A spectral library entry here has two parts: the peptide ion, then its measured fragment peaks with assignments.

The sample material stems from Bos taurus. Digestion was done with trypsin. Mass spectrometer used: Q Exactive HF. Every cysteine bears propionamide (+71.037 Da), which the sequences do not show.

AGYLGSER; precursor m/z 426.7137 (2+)
- 60.045: 4% [immonium S]
- 60.056: 5%
- 70.062: 3%
- 70.066: 25%
- 72.081: 45%
- 74.060: 4%
- 84.045: 5% [immonium E-H2O]
- 84.081: 21%
- 86.091: 3%
- 86.097: 61% [immonium L/I]
- 87.056: 4%
- 88.039: 4%
- 100.076: 4%
- 101.071: 3% [a2]
- 102.055: 6% [immonium E]
- 110.072: 20%
- 115.086: 3%
- 120.072: 3%
- 120.081: 50%
- 129.066: 6% [b2]
- 129.103: 18%
- 130.086: 13%
- 136.076: 100% [immonium Y]
- 147.113: 20%
- 157.134: 4%
- 159.113: 11%
- 169.134: 3%
- 173.128: 3%
- 175.119: 15% [y1]
- 183.076: 3%
- 187.108: 3%
- 187.145: 6%
- 193.096: 3%
- 200.140: 3%
- 201.121: 3%
- 212.973: 10%
- 221.092: 3%
- 235.144: 18%
- 244.165: 8%
- 249.122: 16%
- 249.158: 7%
- 253.093: 4%
- 258.145: 7% [int. LGS]
- 276.154: 3%
- 277.118: 7%
- 292.130: 12% [b3]
- 334.155: 9%
- 377.219: 3%
- 391.191: 4% [y3]
- 408.225: 3%
- 448.148: 4%
- 448.214: 47% [y4]
- 476.280: 5%
- 480.219: 3%
- 561.299: 21% [y5]
- 570.246: 4%
- 573.299: 3%
- 575.299: 7%
- 590.326: 18%
- 591.337: 5%
- 593.298: 3%
- 666.310: 4%
- 704.349: 4%
- 781.381: 3% [y7]
Confidence: high, 99%

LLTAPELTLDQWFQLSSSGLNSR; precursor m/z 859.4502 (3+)
- 197.129: 9% [int. LT-H2O]
- 199.108: 8% [int. PE-CO]
- 199.181: 27% [a2]
- 201.123: 15% [int. LS]
- 204.087: 11%
- 211.145: 8%
- 213.086: 8%
- 215.137: 9% [int. LT]
- 216.097: 7% [int. DQ-CO]
- 227.103: 11% [int. PE]
- 227.175: 25% [b2]
- 242.151: 11% [int. QL]
- 244.092: 10% [int. DQ]
- 262.149: 9% [y2]
- 268.165: 7%
- 276.134: 18% [int. FQ]
- 303.576: 8%
- 310.212: 16% [b3-H2O]
- 315.204: 7%
- 328.224: 10% [b3]
- 340.187: 10% [int. PEL]
- 357.178: 8% [int. LDQ]
- 366.179: 9%
- 376.190: 12% [y3]
- 381.249: 16% [b4-H2O]
- 399.257: 7% [b4]
- 465.243: 8%
- 489.276: 9% [y4]
- 546.304: 23% [y5]
- 607.334: 8% [b6-H2O]
- 633.331: 31% [y6]
- 665.313: 7%
- 669.347: 14% [int. PELTLD]
- 674.318: 7%
- 690.376: 7%
- 720.356: 43% [y7]
- 738.434: 11% [b7]
- 743.377: 11%
- 775.430: 10%
- 797.398: 10%
- 807.396: 100% [y8]
- 815.360: 8%
- 841.423: 8%
- 851.455: 7%
- 895.405: 11%
- 916.501: 9%
- 920.478: 67% [y9]
- 971.494: 9%
- 983.471: 10%
- 1015.537: 7%
- 1017.529: 8%
- 1031.503: 9% [y10-NH3]
- 1048.535: 44% [y10]
- 1086.531: 9%
- 1090.044: 7%
- 1118.542: 8%
- 1177.630: 10% [b11-H2O]
- 1178.648: 9% [b11-NH3]
- 1195.630: 40% [y11]
- 1196.617: 27%
- 1233.581: 7%
- 1371.681: 9%
- 1381.704: 18% [y12]
- 1382.727: 8%
Confidence: high, 99%

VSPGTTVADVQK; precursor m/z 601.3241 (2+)
- 84.045: 12% [immonium Q-NH3]
- 84.081: 15% [immonium K-NH3]
- 86.097: 45%
- 101.071: 13% [immonium Q]
- 102.055: 6%
- 110.071: 8%
- 120.081: 26%
- 129.102: 30% [y1-H2O]
- 130.086: 6% [y1-NH3]
- 136.076: 7%
- 147.113: 15% [y1]
- 155.081: 13%
- 157.133: 6%
- 159.113: 13% [a2]
- 175.118: 16%
- 185.128: 11%
- 185.165: 7%
- 187.107: 10% [b2]
- 214.086: 100%
- 214.113: 5%
- 231.113: 9%
- 256.129: 13% [int. PGT]
- 272.173: 5%
- 275.169: 8% [y2]
- 278.083: 8%
- 282.039: 5%
- 295.110: 29%
- 303.549: 8%
- 303.583: 5%
- 313.186: 7%
- 318.145: 8%
- 364.134: 10%
- 374.241: 5% [y3]
- 382.143: 14%
- 489.263: 6% [y4]
- 492.243: 5%
- 499.269: 50% [y10-H2O^2+]
- 507.229: 10%
- 508.274: 68% [y10^2+]
- 515.989: 5%
- 537.270: 10%
- 551.788: 7% [y11^2+]
- 560.300: 10% [y5]
- 569.263: 7%
- 572.278: 6%
- 636.276: 9%
- 642.303: 7%
- 643.320: 24%
- 655.301: 9%
- 659.369: 11% [y6]
- 707.312: 34%
- 708.305: 7%
- 756.398: 9%
- 760.416: 19% [y7]
- 803.323: 7%
- 818.362: 10%
- 820.395: 8%
- 843.432: 41%
- 861.464: 9% [y8]
- 889.408: 11%
- 907.432: 31%
- 918.480: 16% [y9]
- 1000.472: 7%
- 1015.543: 8% [y10]
Confidence: high, 99%